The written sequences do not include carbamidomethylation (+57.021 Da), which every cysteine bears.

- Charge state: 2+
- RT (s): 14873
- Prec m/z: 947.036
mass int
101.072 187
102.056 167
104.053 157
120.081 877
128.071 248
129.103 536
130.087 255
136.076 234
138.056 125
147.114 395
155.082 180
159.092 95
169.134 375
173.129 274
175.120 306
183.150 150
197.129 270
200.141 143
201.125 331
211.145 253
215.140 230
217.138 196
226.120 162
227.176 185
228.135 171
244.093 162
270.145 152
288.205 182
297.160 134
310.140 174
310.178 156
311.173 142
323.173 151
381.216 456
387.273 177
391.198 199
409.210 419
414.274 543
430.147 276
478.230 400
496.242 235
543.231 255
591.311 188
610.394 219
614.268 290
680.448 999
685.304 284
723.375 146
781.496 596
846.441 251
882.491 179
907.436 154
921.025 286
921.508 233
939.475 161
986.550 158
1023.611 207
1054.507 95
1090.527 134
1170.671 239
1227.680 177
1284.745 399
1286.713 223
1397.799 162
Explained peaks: immonium Q at 101.07, immonium E at 102.06, immonium F at 120.08, y1 at 175.12, int LGG at 228.14, y2 at 288.21, b3 at 310.14, a4 at 381.22, y3 at 387.27, b4-H2O at 391.20, b4 at 409.21, b5-H2O at 478.23, b5 at 496.24, b6-H2O at 591.31, y6 at 680.45, b8 at 723.38, y7 at 781.50, y12 at 1284.75
Call: [Gln->pyro-Glu]-QPTVSLGGFEITPPVVLR, 99%
Mods: cyclisation to pyroglutamate on the N-terminus
Molecular formula: C88H141N21O25
Monoisotopic mass: 1892.0407 Da
Bonds covered: 10 of 17
Neutral mass: 1892.057 Da

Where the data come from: Organism of origin: Homo sapiens. The sample: material: cell line; strain: A2780. MS/MS fragmentation: HCD.